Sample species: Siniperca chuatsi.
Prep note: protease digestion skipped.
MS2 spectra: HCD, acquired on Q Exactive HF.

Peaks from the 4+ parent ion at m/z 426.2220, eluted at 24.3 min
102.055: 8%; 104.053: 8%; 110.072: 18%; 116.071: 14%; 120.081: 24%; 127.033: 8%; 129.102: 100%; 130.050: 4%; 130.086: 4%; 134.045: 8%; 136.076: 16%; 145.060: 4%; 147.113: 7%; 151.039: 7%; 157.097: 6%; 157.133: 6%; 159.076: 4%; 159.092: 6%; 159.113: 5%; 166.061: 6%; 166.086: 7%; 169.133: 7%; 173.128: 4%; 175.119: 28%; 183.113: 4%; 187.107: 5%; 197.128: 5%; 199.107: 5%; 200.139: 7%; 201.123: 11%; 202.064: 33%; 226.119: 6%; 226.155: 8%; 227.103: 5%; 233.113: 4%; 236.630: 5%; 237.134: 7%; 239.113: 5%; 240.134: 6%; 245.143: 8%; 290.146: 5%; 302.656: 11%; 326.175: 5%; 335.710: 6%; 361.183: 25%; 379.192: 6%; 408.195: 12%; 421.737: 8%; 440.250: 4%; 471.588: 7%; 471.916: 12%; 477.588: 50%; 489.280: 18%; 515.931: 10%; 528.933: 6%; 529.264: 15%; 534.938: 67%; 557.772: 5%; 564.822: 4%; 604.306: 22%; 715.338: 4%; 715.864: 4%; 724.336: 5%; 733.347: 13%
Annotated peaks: [(129.10, "a2"), (534.94, "y13 3+"), (477.59, "y11 3+"), (175.12, "y1"), (361.18, "y3"), (604.31, "y5"), (489.28, "y4"), (733.35, "y6"), (302.66, "y5 2+"), (515.93, "y12 3+"), (102.06, "immonium E"), (245.14, "y4 2+"), (200.14, "KA internal"), (159.09, "immonium W"), (157.10, "b2"), (236.63, "y4-NH3 2+"), (290.15, "y2"), (715.34, "y6-H2O")]
Call: VGDWRKNIEDKADR (high, 99%)
Molecular formula: C72H116N24O24; Precursor error: -0.3 ppm; Explained intensity: 52%; Bonds covered: 9 of 13; Residues the ladder does not order: W4-I8